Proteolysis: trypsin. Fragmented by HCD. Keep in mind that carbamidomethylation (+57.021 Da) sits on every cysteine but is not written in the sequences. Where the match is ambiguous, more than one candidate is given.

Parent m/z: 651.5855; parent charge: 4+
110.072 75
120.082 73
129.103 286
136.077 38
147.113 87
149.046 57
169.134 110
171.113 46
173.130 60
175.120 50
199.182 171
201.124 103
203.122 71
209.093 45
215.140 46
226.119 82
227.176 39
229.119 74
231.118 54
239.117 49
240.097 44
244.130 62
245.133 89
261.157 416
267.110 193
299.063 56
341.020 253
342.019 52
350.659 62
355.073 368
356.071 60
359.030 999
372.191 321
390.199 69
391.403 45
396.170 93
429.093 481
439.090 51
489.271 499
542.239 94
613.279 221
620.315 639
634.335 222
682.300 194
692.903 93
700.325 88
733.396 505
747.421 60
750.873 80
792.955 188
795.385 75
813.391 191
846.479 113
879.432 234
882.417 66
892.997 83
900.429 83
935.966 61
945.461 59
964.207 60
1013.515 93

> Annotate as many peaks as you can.
Imm-H at 110.072; Imm-F at 120.082; y(1)-H2O at 129.103; y(1) at 147.113; internal SL-CO at 173.130; internal LL-CO at 199.182; internal SL at 201.124; internal MV-CO at 203.122; internal LL at 227.176; internal VE at 229.119; internal MV at 231.118; a(2) at 239.117; y(2)-NH3 at 244.130; y(4)(2+) at 245.133; y(2) at 261.157; b(2) at 267.110; b(6)(2+) at 350.659; y(3)-H2O at 372.191; y(3) at 390.199; b(3)-H2O at 396.170; y(4) at 489.271; b(4) at 542.239; b(5) at 613.279; y(5) at 620.315; b(6)-H2O at 682.300; y(6) at 733.396; b(13)(2+) at 750.873; b(7)-H2O at 795.385; b(7) at 813.391; y(7) at 846.479; b(15)(2+) at 879.432; b(8)-H2O at 882.417; b(8) at 900.429; b(16)(2+) at 935.966; b(9) at 1013.515

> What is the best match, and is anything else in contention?
HEFQASLSLKEETEQLLMVENK [99%]

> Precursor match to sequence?
That is an error of +6.9 ppm, since the calculated m/z is 651.5810.

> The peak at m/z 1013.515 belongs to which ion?
m/z 1013.515 is assigned as b(9), that is, the first 9 residues (HEFQASLSL), charge 1+.

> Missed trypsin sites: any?
Uncut after K10; total 1.

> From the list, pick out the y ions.
y1, y2, y3, y4, y5, y6 and y7.